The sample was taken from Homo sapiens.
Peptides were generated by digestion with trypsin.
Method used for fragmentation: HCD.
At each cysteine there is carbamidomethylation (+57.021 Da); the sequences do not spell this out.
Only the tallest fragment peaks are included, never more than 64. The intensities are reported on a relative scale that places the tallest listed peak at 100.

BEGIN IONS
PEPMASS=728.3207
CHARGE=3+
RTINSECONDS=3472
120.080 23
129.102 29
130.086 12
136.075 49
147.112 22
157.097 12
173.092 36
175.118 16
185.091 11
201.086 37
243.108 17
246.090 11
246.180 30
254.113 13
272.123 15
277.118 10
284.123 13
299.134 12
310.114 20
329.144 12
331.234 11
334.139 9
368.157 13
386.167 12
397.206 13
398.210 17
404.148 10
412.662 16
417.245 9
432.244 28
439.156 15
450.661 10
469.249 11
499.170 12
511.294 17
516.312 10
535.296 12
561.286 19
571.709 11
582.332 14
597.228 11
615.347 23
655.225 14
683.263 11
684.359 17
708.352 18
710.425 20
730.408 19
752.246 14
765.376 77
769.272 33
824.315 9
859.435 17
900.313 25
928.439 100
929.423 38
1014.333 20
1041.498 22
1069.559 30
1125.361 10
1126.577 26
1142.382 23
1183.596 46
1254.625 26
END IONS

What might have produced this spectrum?
GN(+0.98)HETDNMNQIYGFEGEVK 0.90

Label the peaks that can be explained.
mz,ion
928.439,y8
765.376,y7
136.075,imm. Y
769.272,b7
246.180,y2
129.102,y1-H2O
432.244,y4
900.313,b8
120.080,imm. F
147.112,y1
310.114,b3
561.286,y5
708.352,y6
243.108,int. NQ
439.156,b4
655.225,b6
752.246,b7-NH3
368.157,int. HET
499.170,b9-NH3 2+
130.086,y1-NH3
571.709,b10 2+
246.090,int. NM
277.118,int. FE
450.661,b8 2+
334.139,int. GFE

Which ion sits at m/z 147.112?
m/z 147.112 is y1: the last residue (K), charge 1+.

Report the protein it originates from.
Serine/threonine-protein phosphatase 5 (PPP5C, P53041), residues 302 to 320.